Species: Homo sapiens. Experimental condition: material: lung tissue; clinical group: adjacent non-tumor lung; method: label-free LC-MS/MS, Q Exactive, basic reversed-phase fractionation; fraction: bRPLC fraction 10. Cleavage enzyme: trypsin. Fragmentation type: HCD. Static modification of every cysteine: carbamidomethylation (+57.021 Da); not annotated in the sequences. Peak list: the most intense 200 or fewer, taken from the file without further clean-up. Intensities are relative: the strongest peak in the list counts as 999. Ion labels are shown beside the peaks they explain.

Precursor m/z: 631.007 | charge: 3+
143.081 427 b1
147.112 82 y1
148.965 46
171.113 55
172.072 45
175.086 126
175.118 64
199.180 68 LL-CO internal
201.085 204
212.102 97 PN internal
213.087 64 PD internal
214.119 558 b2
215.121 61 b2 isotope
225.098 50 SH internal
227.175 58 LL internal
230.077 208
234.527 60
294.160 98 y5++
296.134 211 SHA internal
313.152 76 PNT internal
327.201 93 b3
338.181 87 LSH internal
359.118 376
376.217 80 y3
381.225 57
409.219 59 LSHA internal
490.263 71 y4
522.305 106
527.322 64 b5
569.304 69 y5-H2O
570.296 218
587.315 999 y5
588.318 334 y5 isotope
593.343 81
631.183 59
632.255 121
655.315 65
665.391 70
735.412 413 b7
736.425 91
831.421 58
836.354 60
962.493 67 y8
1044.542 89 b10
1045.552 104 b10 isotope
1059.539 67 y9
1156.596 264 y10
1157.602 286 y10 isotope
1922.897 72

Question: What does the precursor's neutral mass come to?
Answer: Neutral mass: 1889.999 Da; formula: (m/z − 1.00728) × 3.

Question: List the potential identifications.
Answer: [Carbamyl]-VALLSHAPPDFLPNTQK
How sure: firm
Lower-ranked matches: nothing close

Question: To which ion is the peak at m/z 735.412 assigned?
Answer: That peak, m/z 735.412, is b7: the first 7 residues (VALLSHA), charge 1+.

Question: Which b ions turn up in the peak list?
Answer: b1, b2, b3, b5, b7 and b10.

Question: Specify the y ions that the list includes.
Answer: y1, y3, y4, y5, y8, y9 and y10.